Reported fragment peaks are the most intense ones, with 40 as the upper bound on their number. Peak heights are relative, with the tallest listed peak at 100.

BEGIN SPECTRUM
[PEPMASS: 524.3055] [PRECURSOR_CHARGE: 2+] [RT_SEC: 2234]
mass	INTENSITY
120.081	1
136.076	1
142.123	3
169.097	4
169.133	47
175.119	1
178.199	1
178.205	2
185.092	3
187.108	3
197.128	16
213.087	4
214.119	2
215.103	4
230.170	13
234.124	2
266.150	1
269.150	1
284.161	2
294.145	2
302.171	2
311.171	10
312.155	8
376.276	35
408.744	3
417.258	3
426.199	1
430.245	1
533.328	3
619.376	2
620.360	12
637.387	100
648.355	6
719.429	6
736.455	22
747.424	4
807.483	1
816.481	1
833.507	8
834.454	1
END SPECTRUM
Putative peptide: VDPVNFK(tmt) [90%]
Error: +0.1 ppm
Peak annotations:
- imm(F), 120.081
- internal PV-CO, 169.133
- internal DP-CO, 185.092
- a2, 187.108
- internal PV, 197.128
- internal DP, 213.087
- internal VN, 214.119
- b2, 215.103
- intact tag, 230.170
- a3, 284.161
- b3-H2O, 294.145
- internal PVN, 311.171
- b3, 312.155
- y1, 376.276
- y5-NH3++, 408.744
- y5++, 417.258
- internal DPVN, 426.199
- y3-H2O, 619.376
- y3-NH3, 620.360
- y3, 637.387
- y4-NH3, 719.429
- y4, 736.455
- y5-NH3, 816.481
- y5, 833.507

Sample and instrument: The sample was taken from Mus musculus. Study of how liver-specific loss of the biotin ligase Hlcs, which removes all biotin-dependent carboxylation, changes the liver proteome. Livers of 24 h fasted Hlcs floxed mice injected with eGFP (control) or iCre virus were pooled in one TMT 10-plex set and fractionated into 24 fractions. The sample: run type: fraction series; material: liver; genotype: Hlcs floxed; time: 24 h fasted; tmt mix: eGFP-injected control and iCre-injected Hlcs liver knockout; fraction: 18. Protein digestion was performed with trypsin. Run on Orbitrap Fusion Lumos, fragmented with HCD.